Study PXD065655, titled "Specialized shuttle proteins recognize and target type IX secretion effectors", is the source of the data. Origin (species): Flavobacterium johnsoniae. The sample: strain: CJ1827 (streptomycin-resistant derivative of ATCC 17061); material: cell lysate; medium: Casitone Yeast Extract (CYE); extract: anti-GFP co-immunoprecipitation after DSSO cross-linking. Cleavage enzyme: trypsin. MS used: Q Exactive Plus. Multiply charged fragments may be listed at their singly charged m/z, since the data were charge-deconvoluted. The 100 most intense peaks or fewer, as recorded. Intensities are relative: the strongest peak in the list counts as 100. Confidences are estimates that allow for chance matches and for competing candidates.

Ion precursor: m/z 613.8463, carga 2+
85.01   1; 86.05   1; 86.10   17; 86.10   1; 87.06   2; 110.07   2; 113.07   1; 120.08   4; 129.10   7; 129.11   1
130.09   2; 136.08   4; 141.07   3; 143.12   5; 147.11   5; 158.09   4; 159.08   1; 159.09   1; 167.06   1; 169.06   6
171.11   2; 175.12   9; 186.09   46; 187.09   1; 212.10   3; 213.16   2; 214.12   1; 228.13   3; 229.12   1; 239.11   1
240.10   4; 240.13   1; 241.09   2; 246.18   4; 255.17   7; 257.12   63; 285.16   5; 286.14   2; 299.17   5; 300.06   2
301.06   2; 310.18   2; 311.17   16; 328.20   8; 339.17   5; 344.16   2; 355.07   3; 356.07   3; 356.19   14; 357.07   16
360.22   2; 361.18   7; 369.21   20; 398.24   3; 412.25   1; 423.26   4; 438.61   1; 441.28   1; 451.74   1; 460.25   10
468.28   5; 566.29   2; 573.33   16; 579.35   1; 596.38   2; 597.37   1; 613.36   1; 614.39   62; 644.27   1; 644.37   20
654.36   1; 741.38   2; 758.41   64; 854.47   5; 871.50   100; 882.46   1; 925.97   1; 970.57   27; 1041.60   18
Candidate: ANAVLNALVE(cam)R
Estimated probability: 0.90
Modified residues: carbamidomethylation on E10
Elemental formula: C52H91N17O17
Precursor mass error: +0.1 ppm
Intensity explained: 71%
Cleavages seen: 9 of 10
Order taken from the database: A1-N2
Peak labels:
immonium L/I 86.10
immonium N 87.06
int(AV-CO) 143.12
a2 158.09
b2-NH3 169.06
int(AV) 171.11
y1 175.12
b2 186.09
b2+i 187.09
int(VL) 213.16
int(LN) 228.13
b3-H2O 239.11
b3-NH3 240.10
b3 257.12
int(NAV) 285.16
int(VE(cam)) 286.14
int(LNA) 299.17
a4 328.20
b4-NH3 339.17
y2-NH3 344.16
b4 356.19
y2 361.18
int(NAVL) 398.24
int(LNAL) 412.25
y3 460.25
b6-NH3 566.29
y4 573.33
y5 644.37
b7 654.36
y6-NH3 741.38
y6 758.41
y7-NH3 854.47
y7 871.50
y8 970.57
y9 1041.60